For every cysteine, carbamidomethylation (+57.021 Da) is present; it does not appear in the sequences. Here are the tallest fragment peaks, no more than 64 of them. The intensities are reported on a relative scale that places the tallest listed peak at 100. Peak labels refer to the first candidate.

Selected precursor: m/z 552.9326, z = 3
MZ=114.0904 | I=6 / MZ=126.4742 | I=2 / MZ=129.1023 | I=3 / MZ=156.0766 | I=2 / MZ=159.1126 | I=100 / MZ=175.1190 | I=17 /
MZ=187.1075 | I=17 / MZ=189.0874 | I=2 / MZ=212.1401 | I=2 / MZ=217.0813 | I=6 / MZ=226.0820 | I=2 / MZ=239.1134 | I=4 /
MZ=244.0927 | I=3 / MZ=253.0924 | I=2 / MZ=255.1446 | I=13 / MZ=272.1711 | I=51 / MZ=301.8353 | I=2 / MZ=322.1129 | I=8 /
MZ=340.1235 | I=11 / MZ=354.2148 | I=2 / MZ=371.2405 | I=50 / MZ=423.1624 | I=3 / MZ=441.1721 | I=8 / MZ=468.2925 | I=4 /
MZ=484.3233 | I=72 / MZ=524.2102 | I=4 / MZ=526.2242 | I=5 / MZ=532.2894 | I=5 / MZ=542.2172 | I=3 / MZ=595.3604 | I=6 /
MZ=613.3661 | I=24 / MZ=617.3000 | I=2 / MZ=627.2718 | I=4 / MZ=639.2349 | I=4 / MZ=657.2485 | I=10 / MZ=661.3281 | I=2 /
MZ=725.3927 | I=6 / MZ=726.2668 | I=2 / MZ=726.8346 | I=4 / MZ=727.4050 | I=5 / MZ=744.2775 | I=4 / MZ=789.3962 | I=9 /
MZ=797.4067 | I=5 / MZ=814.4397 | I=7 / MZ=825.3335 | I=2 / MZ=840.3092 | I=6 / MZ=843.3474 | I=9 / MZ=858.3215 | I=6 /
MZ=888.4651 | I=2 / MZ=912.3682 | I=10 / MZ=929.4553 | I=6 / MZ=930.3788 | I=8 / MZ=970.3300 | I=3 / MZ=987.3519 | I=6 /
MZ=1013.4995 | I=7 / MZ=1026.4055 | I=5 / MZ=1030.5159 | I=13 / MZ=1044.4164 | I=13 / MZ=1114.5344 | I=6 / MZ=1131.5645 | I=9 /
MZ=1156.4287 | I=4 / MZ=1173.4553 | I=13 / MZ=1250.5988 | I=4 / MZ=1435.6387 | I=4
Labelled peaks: y1 +R at 175.1190, y2 +P at 272.1711, y3 +V at 371.2405, y4 +L at 484.3233, y5 +E at 613.3661, y6 +N at 727.4050, y7 +S at 814.4397, y9 +TD at 1030.5159, y10 +T at 1131.5645, b2 +SV at 187.1075, b5 +SDH at 526.2242, b6 +T at 627.2718, b8 +TD at 843.3474, b9 +S at 930.3788, b10 +N at 1044.4164, b11 +E at 1173.4553, y2-NH3 at 255.1446, y3-NH3 at 354.2148, y5-H2O at 595.3604, y7-NH3 at 797.4067, y10-NH3 at 1114.5344, y11-H2O at 1250.5988, y13-H2O++ at 726.8346, b8-H2O at 825.3335, b9-H2O at 912.3682, b10-H2O at 1026.4055, b11-NH3 at 1156.4287, a2 at 159.1126, internal-NE-H2O at 226.0820, internal-HT at 239.1134, internal-NE at 244.0927, internal-DH at 253.0924, internal-SDH-H2O at 322.1129, internal-SDH at 340.1235, internal-SDHT at 441.1721
What it could be:
* SVSDHTTDSNELVPR (prob. 99%)
Mods: none
Calculated monoisotopic mass: 1655.7751 Da
Intensity explained: 80%
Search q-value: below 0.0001
Organism: Sordaria macrospora
Precursor neutral mass: 1655.776 Da
Residues whose order the peaks leave open: S1-V2, S3-H5, T7-D8
Another precursor seems to contribute: TDVGAEPLM(ox)R [z=2] - b2 at 217.0813, y4 at 532.2894, y5 at 661.3281, y7 at 789.3962, y8 at 888.4651

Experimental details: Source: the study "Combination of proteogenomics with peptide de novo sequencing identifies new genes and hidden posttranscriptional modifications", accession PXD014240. The material is from Sordaria macrospora. The sample: strain: R19027 (wild type); genotype: wild type; genome: PRJNA391581; material: mycelium; time: 7 days; medium: BMM liquid medium; method: trypsin digestion, pH 8. enzyme=trypsin.